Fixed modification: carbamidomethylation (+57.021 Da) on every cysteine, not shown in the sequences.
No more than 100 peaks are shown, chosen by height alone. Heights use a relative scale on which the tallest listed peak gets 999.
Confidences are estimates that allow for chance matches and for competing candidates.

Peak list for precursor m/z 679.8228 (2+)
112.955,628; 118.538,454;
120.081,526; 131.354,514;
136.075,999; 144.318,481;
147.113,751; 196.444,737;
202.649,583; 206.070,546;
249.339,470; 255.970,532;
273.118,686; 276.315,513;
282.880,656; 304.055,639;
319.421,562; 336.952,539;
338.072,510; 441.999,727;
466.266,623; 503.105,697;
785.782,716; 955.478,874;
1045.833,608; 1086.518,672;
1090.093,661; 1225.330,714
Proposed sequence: NSAMDNFLGVYK
Assignment confidence: 0.90
Modified residues: none
Chemical formula: C60H91N15O19S
Share of listed intensity explained: 29%
Cleavages seen: 4 of 11
From protein: Poly [ADP-ribose] polymerase (PARP1, A0A671XE96)
Location: 608-619
Species: Sparus aurata
Observed mass: 1357.631 Da
Peaks accounted for: 147.113 y_1 | 466.266 y_4 | 955.478 y_8 | 1086.518 y_9 | 273.118 b_3 | 120.081 immonium F | 136.075 immonium Y

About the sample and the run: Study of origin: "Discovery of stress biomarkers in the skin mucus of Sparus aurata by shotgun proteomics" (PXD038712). The origin of the sample is Sparus aurata. Sample conditions: material: skin mucus; treatment: hypoxia. The proteins were cleaved with trypsin. Acquisition instrument: Q Exactive.